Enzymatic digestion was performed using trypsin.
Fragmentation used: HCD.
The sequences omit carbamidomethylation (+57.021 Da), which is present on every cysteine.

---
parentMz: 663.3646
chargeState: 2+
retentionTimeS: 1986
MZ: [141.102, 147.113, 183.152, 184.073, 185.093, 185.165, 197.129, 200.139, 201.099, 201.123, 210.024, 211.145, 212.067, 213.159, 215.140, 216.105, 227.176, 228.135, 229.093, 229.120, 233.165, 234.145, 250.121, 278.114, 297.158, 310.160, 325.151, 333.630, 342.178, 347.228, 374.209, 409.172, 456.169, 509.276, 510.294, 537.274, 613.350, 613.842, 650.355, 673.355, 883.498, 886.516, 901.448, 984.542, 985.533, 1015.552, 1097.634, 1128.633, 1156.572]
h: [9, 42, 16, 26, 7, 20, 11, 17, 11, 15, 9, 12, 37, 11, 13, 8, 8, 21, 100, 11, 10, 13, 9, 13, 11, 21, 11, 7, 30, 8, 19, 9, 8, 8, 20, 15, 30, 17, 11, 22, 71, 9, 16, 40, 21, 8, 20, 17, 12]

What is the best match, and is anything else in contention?
NNITPLYYLSK, 0.90

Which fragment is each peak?
147.11	y(1)
183.15	internal-PL-28
197.13	internal-IT-18
200.14	internal-NI-28
201.10	a(2)
201.12	internal-LS
211.15	internal-PL
212.07	b(2)-17
215.14	internal-IT
228.14	internal-NI
229.09	b(2)
234.15	y(2)
325.15	b(3)-17
342.18	b(3)
347.23	y(3)
374.21	internal-PLY
510.29	y(4)
537.27	internal-PLYY
650.36	internal-PLYYL
673.36	y(5)
883.50	y(7)
984.54	y(8)
1097.63	y(9)